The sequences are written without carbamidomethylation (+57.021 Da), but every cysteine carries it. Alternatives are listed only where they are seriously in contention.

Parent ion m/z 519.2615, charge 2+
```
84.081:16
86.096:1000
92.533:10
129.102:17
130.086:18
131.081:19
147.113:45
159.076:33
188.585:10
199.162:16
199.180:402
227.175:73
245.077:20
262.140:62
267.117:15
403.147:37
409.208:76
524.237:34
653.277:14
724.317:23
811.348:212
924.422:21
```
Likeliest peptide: LLSAEDFDK, probability 0.99
Molecular formula: C46H72N10O17
Error: +0.7 ppm
Share of listed intensity explained: 98%
Bond coverage: 8 of 8
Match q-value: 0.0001
From protein: Fumarate hydratase class II (fumC, O25883)
Residues: 443-451
Protein's organism: Helicobacter pylori
Order not fixed by the main ion series: none
Interpreted peaks: y1+ 147.11, y2+ 262.14, y3+ 409.21, y4+ 524.24, y5+ 653.28, y6+ 724.32, y7+ 811.35, y8+ 924.42, b2+ 227.18, y1-H2O+ 129.10, y1-NH3+ 130.09, a2+ 199.18, int SA-CO 131.08, int SA 159.08, int ED 245.08, int SAED 403.15, immonium K-NH3 84.08, immonium L/I 86.10

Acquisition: Sample details: organism: Helicobacter pylori. Protein cleavage by trypsin.